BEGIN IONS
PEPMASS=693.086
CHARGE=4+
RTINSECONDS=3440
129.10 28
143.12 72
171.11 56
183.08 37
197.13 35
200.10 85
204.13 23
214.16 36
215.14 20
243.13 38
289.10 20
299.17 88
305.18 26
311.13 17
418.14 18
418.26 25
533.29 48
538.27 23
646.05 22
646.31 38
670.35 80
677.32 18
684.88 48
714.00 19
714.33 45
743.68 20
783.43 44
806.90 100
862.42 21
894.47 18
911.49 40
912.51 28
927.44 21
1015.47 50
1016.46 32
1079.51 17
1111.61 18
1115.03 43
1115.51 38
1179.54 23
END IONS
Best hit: VAQLEAQC[Carbamidomethyl]Q[Deamidated]EPC[Carbamidomethyl]KDTVQIHDITGK 25%; or other 75%
Observed mass: 2768.315 Da
Matched peaks:
  299.17 b3
  200.10 internal AQ
  670.35 y6
  143.12 a2
  171.11 b2
  1015.47 y17++
  533.29 y5
  783.43 y7
  911.49 y8
  243.13 internal LE
  197.13 internal IT-H2O
  129.10 y1-H2O
  305.18 y3
  418.26 y4
  1179.54 y20++
  204.13 y2
  862.42 y15-NH3++
  743.68 y19+++
  215.14 internal IT
  289.10 internal QC[Carbamidomethyl]
  677.32 y17+++
  1111.61 y10
  894.47 y8-NH3
  418.14 internal QC[Carbamidomethyl]Q[Deamidated]

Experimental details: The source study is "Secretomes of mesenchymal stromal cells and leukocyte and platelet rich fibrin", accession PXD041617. Organism: Homo sapiens. Protease: trypsin. Instrument used: LTQ Orbitrap Elite. Fragmentation used: HCD.